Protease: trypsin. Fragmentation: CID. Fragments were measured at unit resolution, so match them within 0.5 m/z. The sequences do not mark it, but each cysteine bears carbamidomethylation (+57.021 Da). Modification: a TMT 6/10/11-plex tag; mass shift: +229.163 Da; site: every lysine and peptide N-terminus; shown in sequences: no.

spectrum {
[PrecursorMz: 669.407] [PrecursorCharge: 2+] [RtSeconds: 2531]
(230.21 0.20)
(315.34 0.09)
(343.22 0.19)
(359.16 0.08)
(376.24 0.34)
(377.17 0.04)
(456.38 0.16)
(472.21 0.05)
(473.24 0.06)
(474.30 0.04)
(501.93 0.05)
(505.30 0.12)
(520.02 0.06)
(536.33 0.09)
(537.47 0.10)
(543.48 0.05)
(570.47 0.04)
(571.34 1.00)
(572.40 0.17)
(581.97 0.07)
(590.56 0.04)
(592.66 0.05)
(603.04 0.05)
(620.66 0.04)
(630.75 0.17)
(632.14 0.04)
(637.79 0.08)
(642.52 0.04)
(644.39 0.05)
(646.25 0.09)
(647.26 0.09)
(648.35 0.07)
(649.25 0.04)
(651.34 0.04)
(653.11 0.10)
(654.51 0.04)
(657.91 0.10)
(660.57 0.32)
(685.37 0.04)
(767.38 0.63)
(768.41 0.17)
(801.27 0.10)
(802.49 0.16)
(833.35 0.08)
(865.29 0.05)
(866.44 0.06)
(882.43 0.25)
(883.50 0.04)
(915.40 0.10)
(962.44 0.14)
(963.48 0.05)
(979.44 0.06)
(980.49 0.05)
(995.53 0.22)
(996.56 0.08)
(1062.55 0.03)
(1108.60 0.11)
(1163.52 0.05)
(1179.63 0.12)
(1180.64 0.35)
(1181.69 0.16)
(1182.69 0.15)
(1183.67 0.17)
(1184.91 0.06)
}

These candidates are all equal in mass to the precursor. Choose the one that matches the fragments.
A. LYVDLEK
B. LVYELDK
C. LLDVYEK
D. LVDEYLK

C (LLDVYEK). Matches (b and y ions) = 6 for A, 4 for B, 10 for C and 4 for D.

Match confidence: 0.90
Fragment assignments: 376.24 [y1] | 505.30 [y2] | 767.38 [y4] | 882.43 [y5] | 995.53 [y6] | 343.22 [b1] | 456.38 [b2] | 571.34 [b3] | 833.35 [b5] | 962.44 [b6] | 359.16 [y1-NH3] | 651.34 [y3-NH3] | 315.34 [a1] | 543.48 [a3] | 660.57 [prec-H2O²⁺] | 377.17 [y1 isotope] | 572.40 [b3 isotope] | 768.41 [y4 isotope] | 883.50 [y5 isotope] | 963.48 [b6 isotope] | 996.56 [y6 isotope]